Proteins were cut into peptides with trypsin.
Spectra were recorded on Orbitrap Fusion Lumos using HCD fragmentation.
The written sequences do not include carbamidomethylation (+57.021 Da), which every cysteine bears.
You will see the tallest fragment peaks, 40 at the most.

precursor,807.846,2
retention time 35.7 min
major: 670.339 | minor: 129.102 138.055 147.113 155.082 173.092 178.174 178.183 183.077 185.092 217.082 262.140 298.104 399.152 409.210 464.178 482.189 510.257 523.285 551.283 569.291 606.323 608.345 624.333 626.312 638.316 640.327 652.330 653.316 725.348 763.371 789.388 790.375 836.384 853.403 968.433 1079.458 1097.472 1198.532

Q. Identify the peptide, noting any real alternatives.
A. EADTTEDQSGATFDK (confident)

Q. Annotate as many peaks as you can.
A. y1-18 129.102, y1 147.113, a2 173.092, b2-18 183.077, y2 262.140, b3-18 298.104, b4-18 399.152, y3 409.210, y4 510.257, y6 638.316, y7 725.348, y8-17 836.384, y8 853.403, y9 968.433, y10-18 1079.458, y10 1097.472, y11 1198.532

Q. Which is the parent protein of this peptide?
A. Sodium/potassium-transporting ATPase subunit alpha-2 (ATP1A2, P24797, Gallus gallus), residues 394 to 408; it is shared, with other genes numbering 3.

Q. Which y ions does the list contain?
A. y1, y2, y3, y4, y6, y7, y8, y9, y10 and y11.

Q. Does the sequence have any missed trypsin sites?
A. Count: 0.